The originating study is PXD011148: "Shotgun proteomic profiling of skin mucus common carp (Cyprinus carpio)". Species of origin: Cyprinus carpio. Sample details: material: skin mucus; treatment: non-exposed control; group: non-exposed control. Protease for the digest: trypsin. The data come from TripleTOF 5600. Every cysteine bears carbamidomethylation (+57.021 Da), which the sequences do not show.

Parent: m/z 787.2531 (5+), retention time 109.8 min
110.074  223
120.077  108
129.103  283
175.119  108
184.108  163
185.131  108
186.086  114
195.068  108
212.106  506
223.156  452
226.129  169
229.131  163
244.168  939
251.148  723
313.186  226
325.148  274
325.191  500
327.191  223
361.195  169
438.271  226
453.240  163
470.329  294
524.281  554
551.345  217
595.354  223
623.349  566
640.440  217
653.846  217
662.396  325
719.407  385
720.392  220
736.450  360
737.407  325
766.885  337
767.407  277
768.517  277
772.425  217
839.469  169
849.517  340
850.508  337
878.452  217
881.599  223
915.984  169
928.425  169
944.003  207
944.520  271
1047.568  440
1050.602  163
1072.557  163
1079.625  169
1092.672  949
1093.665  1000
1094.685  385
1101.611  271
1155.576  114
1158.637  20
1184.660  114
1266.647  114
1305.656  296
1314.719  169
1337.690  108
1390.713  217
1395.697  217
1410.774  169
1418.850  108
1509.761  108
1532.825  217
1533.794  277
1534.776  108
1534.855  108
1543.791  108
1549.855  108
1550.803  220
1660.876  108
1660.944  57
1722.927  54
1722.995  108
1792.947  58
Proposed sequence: HLQLAVRNDEELNKLLGGVTIAQGGVLPNIQAVLLPK with an M+1 precursor
Assignment confidence: 90%
PTMs: none | Monoisotopic mass: 3930.2419 Da | Matched intensity: 44% | Bonds covered: 13 of 36
Ions assigned:
- 129.10: y1-H2O
- 223.16: a2
- 244.17: y2
- 251.15: b2
- 313.19: int QLA
- 361.20: b3-H2O
- 438.27: int LPNI
- 470.33: y4
- 524.28: b9++
- 623.35: int PNIQAV
- 640.44: y6
- 662.40: b6
- 766.89: b13++
- 881.60: y8
- 1047.57: b9
- 1050.60: b19++
- 1092.67: y10
- 1093.67: y10 isotope
- 1184.66: b22-NH3++
- 1305.66: b11
- 1418.85: y14
- 1660.88: b14
- 1722.93: b33-NH3++